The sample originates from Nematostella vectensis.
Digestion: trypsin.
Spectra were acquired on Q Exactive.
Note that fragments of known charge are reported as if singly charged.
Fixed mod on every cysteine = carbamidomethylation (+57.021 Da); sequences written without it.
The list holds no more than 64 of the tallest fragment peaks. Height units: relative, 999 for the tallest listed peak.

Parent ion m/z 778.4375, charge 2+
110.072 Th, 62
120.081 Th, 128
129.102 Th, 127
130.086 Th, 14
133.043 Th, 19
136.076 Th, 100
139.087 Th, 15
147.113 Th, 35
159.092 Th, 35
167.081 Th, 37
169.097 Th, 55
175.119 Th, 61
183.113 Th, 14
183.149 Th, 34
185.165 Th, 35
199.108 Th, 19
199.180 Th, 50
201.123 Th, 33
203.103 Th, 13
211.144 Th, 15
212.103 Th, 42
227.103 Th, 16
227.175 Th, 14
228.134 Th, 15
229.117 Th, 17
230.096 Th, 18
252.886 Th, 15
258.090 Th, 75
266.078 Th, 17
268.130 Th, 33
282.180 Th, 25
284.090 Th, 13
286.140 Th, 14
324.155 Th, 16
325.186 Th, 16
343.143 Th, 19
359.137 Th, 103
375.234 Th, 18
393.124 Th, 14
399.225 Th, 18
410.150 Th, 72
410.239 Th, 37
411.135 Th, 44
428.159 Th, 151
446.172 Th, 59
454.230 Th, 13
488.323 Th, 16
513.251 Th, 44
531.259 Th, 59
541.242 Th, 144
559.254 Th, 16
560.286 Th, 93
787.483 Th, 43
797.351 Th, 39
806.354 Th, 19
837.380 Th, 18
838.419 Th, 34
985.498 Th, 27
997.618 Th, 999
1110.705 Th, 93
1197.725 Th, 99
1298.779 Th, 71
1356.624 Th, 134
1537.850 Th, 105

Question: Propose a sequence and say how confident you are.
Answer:
  CPTSIPLWLLLSR (high, 99%)

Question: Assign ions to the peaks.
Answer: 997.618 is y8; 428.159 is b4-18; 541.242 is b5-18; 359.137 is b3; 1197.725 is y10; 1110.705 is y9; 258.090 is b2; 1298.779 is y11; 175.119 is y1; 446.172 is b4; 531.259 is a5; 199.180 is LL-28 internal; 787.483 is y6; 159.092 is immonium W; 183.149 is IP-28 internal; 201.123 is SI internal; 268.130 is PTS-18 internal; 199.108 is PT internal; 133.043 is a1; 399.225 is PTSI internal; 375.234 is y3; 230.096 is a2; 559.254 is b5; 488.323 is y4; 211.144 is IP internal; 227.175 is LL internal; 286.140 is PTS internal; 183.113 is SI-18 internal

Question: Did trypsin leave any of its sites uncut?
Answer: Zero.

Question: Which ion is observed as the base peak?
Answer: The peak at m/z 997.618 comes from y8, that is, the last 8 residues (PLWLLLSR), charge 1+.

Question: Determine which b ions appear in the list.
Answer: b2, b3, b4 and b5.

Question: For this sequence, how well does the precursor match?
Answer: Referenced to the computed m/z of 778.4369, the error is +0.8 ppm.